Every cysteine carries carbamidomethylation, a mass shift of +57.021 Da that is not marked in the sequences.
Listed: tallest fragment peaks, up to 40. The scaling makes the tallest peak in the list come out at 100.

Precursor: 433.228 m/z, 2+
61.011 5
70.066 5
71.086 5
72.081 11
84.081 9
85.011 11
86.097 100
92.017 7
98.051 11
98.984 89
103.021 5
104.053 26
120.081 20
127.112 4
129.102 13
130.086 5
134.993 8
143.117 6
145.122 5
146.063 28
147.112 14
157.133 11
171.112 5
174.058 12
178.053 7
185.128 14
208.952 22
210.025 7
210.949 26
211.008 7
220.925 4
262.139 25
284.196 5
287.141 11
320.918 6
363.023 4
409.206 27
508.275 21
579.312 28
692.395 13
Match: (+42.01)-MLAVFDK
Est. probability: 0.99
Runners-up: n/a
Modified residues: acetylation on the N-terminus
Theoretical neutral mass: 864.4415 Da
Share of listed intensity explained: 63%
Bond coverage: 6 of 6
Measured neutral mass: 864.441 Da
Stretches of unproven order: none
Peaks accounted for:
72.081  V immonium
84.081  K-NH3 immonium
86.097  L/I immonium
104.053  M immonium
120.081  F immonium
129.102  y1-H2O
130.086  y1-NH3
143.117  internal AV-CO
146.063  a1
147.112  y1
157.133  internal LA-CO
171.112  internal AV
174.058  b1
185.128  internal LA
262.139  y2
284.196  internal LAV
287.141  b2
409.206  y3
508.275  y4
579.312  y5
692.395  y6

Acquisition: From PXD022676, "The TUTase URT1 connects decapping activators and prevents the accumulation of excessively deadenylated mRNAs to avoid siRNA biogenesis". Sample origin: Nicotiana tabacum. Sample details: material: leaves; treatment: formaldehyde crosslinking; extract: anti-myc immunoprecipitation. Instrument used: Q Exactive.